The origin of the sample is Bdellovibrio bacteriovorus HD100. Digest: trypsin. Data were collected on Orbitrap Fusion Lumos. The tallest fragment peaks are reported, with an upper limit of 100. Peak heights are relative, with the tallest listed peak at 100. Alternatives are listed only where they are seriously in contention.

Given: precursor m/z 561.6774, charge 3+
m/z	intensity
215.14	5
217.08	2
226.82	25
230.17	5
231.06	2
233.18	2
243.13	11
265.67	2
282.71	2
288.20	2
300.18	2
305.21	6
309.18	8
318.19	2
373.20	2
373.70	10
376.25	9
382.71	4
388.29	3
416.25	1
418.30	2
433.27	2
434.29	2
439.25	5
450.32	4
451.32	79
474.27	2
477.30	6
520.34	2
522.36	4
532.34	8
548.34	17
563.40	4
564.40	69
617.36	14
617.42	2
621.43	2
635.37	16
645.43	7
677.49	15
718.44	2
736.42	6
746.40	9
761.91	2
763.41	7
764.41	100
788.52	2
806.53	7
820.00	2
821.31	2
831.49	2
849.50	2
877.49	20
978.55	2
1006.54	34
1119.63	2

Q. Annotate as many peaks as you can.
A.
764.41 → b5
451.32 → y1
564.40 → y2
1006.54 → b7
877.49 → b6
548.34 → b3
635.37 → b4
677.49 → y3
617.36 → b4-H2O
243.13 → internal EL
746.40 → b5-H2O
376.25 → b1
806.53 → y4
477.30 → b2
305.21 → intact tag
736.42 → a5
215.14 → internal EL-CO
217.08 → internal SE
282.71 → y2^2
978.55 → a7
520.34 → a3
434.29 → y1-NH3
849.50 → a6
1119.63 → b8
788.52 → y4-H2O

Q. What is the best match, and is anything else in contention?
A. {"(+304.21)-ATASELEILK(+304.21)": "99%"}

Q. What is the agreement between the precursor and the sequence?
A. Using the theoretical m/z of 561.6777, one obtains an error of -0.5 ppm.

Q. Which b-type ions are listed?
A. b1, b2, b3, b4, b5, b6, b7 and b8.

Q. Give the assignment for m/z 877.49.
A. The signal at m/z 877.49 corresponds to b6, namely the first 6 residues (ATASEL), charge 1+.

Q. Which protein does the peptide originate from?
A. Chemotaxis protein (mcp, Q6MIG6), residues 124 to 133.